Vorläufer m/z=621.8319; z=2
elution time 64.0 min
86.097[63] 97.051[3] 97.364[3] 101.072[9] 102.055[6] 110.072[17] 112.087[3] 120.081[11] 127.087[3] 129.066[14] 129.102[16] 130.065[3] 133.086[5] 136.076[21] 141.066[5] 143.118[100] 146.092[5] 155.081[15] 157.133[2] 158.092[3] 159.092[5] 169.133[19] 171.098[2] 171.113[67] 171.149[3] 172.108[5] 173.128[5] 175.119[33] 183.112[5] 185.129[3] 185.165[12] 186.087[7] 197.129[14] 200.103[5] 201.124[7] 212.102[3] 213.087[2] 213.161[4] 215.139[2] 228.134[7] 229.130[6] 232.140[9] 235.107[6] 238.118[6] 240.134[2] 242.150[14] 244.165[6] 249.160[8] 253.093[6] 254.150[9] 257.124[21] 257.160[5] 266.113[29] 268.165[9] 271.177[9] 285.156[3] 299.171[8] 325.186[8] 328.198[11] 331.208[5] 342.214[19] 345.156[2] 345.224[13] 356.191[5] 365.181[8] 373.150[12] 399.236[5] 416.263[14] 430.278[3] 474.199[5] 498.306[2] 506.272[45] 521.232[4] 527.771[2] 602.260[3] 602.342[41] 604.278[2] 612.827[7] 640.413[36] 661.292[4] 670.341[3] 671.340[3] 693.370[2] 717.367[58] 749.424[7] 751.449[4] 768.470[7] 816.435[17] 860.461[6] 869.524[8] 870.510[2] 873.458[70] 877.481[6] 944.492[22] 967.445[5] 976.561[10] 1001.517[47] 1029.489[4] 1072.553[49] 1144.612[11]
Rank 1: GIAGAGVDWAGLR (99%)
Modifications: none; Formula: C55H87N17O16; Precursor mass error: -1.9 ppm; Explained intensity: 59%; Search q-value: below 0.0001; From protein: DNA-3-methyladenine glycosylase II (Pden_3945, A1B917); Residues: 101-113; Taxon: Paracoccus denitrificans
Labelled peaks: a2 at 143.118; y8 at 873.458; b2 at 171.113; Imm-L/I at 86.097; y6 at 717.367; y11 at 1072.553; y10 at 1001.517; y5 at 602.342; y1 at 175.119; y9 at 944.492; internal-AGAG at 257.124; y7 at 816.435; b3 at 242.150; internal-AG at 129.066; y4 at 416.263; y3 at 345.224; internal-DWA at 373.150; y3-NH3 at 328.198; y2-NH3 at 271.177; internal-AG-CO at 101.072; b4 at 299.171; internal-GAG at 186.087; prec-H2O++ at 612.827; internal-AGV at 228.134; y4-NH3 at 399.236; Imm-W at 159.092; internal-AGA at 200.103; internal-GAGV at 285.156; internal-IA at 185.129; Imm-R-NH3 at 112.087; y1-NH3 at 158.092; y11-H2O++ at 527.771; internal-IA-CO at 157.133

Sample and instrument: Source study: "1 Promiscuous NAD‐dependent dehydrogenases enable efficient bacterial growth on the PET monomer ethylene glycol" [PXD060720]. Sampled organism(s): Paracoccus denitrificans SD1. Sample details: material: cells. Proteolytic enzyme: trypsin. Recorded with HCD fragmentation (instrument: Orbitrap Exploris 480).